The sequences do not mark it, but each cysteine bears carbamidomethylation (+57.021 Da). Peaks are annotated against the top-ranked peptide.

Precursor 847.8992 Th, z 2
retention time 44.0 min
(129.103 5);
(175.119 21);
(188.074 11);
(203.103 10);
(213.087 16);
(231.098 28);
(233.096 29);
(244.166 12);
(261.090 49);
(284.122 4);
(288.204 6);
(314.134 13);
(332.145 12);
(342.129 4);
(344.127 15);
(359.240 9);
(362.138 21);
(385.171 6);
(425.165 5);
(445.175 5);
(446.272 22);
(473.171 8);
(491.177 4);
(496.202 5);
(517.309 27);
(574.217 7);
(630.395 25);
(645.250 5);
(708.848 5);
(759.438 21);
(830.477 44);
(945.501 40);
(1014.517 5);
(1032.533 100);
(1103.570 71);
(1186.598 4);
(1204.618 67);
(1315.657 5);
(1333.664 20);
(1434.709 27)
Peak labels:
mz,ion
175.119,y1
288.204,y2
359.240,y3
446.272,y4
517.309,y5
630.395,y6
759.438,y7
830.477,y8
945.501,y9
1032.533,y10
1103.570,y11
1204.618,y12
1333.664,y13
1434.709,y14
261.090,b2
362.138,b3
491.177,b4
1014.517,y10-H2O
1186.598,y12-H2O
1315.657,y13-H2O
708.848,y14-H2O++
344.127,b3-H2O
473.171,b4-H2O
574.217,b5-H2O
645.250,b6-H2O
233.096,a2
203.103,int ET-CO
213.087,int ET-H2O
231.098,int ET
314.134,int TET-H2O
332.145,int TET
Proposed sequence: METETASDAELASALR
Chance of being right: 99%
Modifications: none
Chemical formula: C68H115N19O29S
Calculated mass: 1693.7829 Da
Error: +0.6 ppm
Share of listed intensity explained: 93%
Bonds covered: 14 of 15
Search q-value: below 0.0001
Source protein: MarR-family transcriptional regulator (FRAAL0115, Q0RUE5)
Residues: 62-77
Taxon: Frankia alni
Neutral mass: 1693.784 Da
Stretches of unproven order: M1-E2

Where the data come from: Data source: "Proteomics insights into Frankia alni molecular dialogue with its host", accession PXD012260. Sample source (organism): Frankia alni ACN14a. The proteins underwent trypsin digestion. Acquired on Q Exactive.